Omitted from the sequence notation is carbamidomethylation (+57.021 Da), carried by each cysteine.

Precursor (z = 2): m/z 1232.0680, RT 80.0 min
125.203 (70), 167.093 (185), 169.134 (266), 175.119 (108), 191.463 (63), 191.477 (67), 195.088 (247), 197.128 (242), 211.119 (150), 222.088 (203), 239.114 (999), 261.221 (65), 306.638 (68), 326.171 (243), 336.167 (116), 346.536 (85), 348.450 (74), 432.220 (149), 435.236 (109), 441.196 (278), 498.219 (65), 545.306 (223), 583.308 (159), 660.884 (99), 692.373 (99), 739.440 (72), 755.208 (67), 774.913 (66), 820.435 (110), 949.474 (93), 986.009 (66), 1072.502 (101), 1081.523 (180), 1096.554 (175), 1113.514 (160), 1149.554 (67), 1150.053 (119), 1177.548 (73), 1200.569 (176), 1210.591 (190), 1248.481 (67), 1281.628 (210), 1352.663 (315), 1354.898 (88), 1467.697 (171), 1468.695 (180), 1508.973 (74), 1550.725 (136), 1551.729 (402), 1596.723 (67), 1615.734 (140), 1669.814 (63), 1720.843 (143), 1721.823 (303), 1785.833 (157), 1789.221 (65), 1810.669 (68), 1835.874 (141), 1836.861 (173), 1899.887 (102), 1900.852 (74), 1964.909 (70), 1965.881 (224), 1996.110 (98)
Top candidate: THPVEDGIM[Oxidation]DAANFEQFLQER
Chance of being right: 99%
Other candidates: nothing close
Formula: C106H159N29O37S | Monoisotopic mass: 2462.1172 Da | Share of listed intensity explained: 44% | Backbone bonds with an ion: 15 of 20 | Protein match: Large ribosomal subunit protein eL22 (RPL22, P35268) | Position in protein: 26-46 | Species: Homo sapiens | Order not shown by the fragments: T1-H2, D6-M9, Q19-E20
Labelled peaks: y1 at 175.119 | y3 at 432.220 | y4 at 545.306 | y5 at 692.373 | y6 at 820.435 | y7 at 949.474 | y8 at 1096.554 | y9 at 1210.591 | y10 at 1281.628 | y11 at 1352.663 | y12 at 1467.697 | y16 at 1899.887 | b2 at 239.114 | b3 at 336.167 | b4 at 435.236 | y13-CH4SO at 1550.725 | y13-H2O at 1596.723 | y15-CH4SO at 1720.843 | y17-CH4SO at 1964.909 | b17-H2O at 1900.852 | a2 at 211.119 | internal PVE at 326.171 | internal PVEDG at 498.219 | y12+i at 1468.695

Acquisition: The sample material stems from Homo sapiens. The sample: clinical group: histologically normal; time: adult; material: natural killer cells; extract: SDS-PAGE gel protein fractionation; method: gel fractionation, LTQ Orbitrap Elite; fraction: 23. Fragmentation = HCD.